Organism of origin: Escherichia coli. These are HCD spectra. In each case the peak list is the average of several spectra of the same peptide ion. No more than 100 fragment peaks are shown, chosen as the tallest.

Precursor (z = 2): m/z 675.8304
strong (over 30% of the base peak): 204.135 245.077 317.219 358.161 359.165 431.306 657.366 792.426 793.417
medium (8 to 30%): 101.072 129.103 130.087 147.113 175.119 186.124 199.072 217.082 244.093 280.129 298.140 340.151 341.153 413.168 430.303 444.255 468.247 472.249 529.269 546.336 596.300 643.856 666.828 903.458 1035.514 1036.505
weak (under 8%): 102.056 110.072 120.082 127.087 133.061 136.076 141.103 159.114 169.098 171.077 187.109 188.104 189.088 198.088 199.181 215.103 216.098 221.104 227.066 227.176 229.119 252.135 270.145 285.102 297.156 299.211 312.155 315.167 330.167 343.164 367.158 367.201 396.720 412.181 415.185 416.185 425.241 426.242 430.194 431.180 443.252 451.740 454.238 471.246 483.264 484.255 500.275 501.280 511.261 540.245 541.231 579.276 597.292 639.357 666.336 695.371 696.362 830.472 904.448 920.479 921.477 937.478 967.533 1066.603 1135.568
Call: QSVDQPVQ[Deamidated]TGYK
Probability correct: 0.65
Close rivals: QSVDQ[Deamidated]PVQTGYK (0.30)
Species: Escherichia coli
Fragment annotation, taking the likeliest candidate:
101.07  a1
129.10  y1-H2O
130.09  y1-NH3
136.08  imm. Y
147.11  y1
188.10  a2
198.09  b2-H2O
199.07  b2-NH3
216.10  b2
297.16  b3-H2O
298.14  b3-NH3
312.16  internal VQ[Deamidated]T-H2O
315.17  b3
330.17  internal VQ[Deamidated]T
341.15  internal DQP
343.16  internal VDQ
367.20  y3
412.18  b4-H2O
413.17  b4-NH3
430.19  b4
454.24  internal QPVQ[Deamidated]
468.25  y4
540.25  b5-H2O
541.23  b5-NH3
579.28  y5-H2O
597.29  y5
666.83  parent-H2O 2+
696.36  y6
793.42  y7
903.46  y8-H2O
904.45  y8-NH3
921.48  y8
1036.51  y9
1135.57  y10